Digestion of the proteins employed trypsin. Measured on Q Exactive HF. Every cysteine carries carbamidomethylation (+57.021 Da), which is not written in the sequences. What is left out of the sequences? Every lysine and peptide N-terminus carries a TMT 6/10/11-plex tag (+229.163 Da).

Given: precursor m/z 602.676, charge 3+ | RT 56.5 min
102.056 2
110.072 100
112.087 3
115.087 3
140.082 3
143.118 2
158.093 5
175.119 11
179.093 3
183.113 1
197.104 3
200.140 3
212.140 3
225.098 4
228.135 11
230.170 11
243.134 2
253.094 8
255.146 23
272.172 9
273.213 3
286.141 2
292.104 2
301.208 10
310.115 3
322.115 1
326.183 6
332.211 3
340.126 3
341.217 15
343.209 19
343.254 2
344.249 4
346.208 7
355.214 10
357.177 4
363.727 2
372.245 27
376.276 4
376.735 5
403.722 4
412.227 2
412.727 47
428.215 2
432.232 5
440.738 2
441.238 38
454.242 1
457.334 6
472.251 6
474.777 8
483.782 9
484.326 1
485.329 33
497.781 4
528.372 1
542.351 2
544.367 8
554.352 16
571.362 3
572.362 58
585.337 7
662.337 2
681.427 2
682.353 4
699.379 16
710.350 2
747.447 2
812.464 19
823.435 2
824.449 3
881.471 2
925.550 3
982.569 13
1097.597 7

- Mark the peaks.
  175.12 = y1 +R, 272.17 = y2 +P, 343.21 = y3 +A, 472.25 = y4 +E, 585.34 = y5 +L, 699.38 = y6 +N, 812.46 = y7 +L, 925.55 = y8 +I, 982.57 = y9 +G, 1097.60 = y10 +D, 301.21 = b1 +A, 372.25 = b2 +A, 485.33 = b3 +L, 572.36 = b4 +S, 355.21 = b5++ +H, 824.45 = b6 +D, 412.73 = b6++, 881.47 = b7 +G, 441.24 = b7++, 497.78 = b8++ +I, 158.09 = y1-NH3, 255.15 = y2-NH3, 326.18 = y3-NH3, 454.24 = y4-H2O, 682.35 = y6-NH3, 554.35 = b4-H2O, 346.21 = b5-H2O++, 403.72 = b6-H2O++, 432.23 = b7-H2O++, 273.21 = a1, 344.25 = a2, 457.33 = a3, 544.37 = a4, 197.10 = internal SH-CO, 200.14 = internal LN-CO, 225.10 = internal SH, 228.14 = internal LN, 243.13 = internal LE, 253.09 = internal HD, 286.14 = internal DGI, 310.12 = internal HDG, 322.12 = internal SHD-H2O, 340.13 = internal SHD, 341.22 = internal ILN, 357.18 = internal NLE, 428.22 = internal NLEA, 102.06 = Imm-E, 110.07 = Imm-H, 112.09 = Imm-R-NH3, 230.17 = whole tag

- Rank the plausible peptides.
  AALSHDGILNLEAPR
Assignment confidence: 99%

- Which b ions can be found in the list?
  b1, b2, b3, b4, b5, b6, b7 and b8.